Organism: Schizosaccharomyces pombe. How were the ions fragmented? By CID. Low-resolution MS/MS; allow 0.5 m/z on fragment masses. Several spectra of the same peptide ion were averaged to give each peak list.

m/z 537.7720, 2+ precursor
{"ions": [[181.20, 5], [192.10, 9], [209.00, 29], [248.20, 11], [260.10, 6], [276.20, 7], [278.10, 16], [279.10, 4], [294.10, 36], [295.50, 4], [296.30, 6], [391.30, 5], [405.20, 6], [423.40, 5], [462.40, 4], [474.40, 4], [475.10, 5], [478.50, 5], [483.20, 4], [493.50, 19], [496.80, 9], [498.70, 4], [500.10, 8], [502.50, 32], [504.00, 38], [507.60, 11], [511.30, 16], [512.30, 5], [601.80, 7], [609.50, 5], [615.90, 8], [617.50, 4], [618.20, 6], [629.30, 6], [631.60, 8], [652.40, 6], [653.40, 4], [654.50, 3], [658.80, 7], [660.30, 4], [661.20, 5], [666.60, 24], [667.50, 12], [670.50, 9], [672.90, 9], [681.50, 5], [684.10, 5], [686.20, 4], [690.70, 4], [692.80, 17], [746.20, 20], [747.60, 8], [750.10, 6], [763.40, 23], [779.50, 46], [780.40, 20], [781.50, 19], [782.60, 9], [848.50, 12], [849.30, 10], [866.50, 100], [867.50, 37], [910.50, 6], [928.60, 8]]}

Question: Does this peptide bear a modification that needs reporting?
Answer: Nope.

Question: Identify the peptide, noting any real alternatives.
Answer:
- AHSLGWEFK | 99%

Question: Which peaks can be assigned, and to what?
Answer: [(866.50, "y7"), (779.50, "y6"), (867.50, "y7 isotope"), (294.10, "y2"), (502.50, "y8(2+)"), (209.00, "b2"), (666.60, "y5"), (763.40, "b7-H2O"), (780.40, "y6 isotope"), (493.50, "y8-H2O(2+)"), (278.10, "b3-H2O"), (848.50, "y7-H2O"), (667.50, "y5 isotope"), (928.60, "b8"), (276.20, "y2-H2O"), (405.20, "y3-H2O"), (910.50, "b8-H2O"), (652.40, "b6"), (423.40, "y3"), (391.30, "b4-H2O"), (609.50, "y4"), (181.20, "a2")]

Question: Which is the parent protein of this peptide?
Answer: Aminopeptidase 1 (ape1, Q9USX1), residues 653 to 661.